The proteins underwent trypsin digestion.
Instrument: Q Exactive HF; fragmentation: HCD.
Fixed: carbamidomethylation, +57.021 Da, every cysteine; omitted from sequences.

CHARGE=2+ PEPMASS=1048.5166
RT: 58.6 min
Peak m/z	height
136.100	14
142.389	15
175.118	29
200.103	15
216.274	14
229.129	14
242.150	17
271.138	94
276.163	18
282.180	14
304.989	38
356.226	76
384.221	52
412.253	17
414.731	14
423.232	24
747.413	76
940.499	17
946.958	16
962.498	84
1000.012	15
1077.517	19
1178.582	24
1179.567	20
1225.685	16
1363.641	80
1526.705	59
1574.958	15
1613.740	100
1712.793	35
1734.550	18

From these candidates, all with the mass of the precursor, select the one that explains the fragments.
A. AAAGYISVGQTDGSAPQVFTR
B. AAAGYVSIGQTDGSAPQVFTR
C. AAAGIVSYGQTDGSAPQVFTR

Answer: C, AAAGIVSYGQTDGSAPQVFTR.

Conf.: 99%
Explained peaks:
y1 +R 175.118
y2 +T 276.163
y3 +F 423.232
y6 +PQV 747.413
y9 +GSA 962.498
y10 +D 1077.517
y11 +T 1178.582
y13 +GQ 1363.641
y14 +Y 1526.705
y15 +S 1613.740
y16 +V 1712.793
b4 271.138
b5 +I 384.221
a5 356.226
internal AAG 200.103
internal AGI 242.150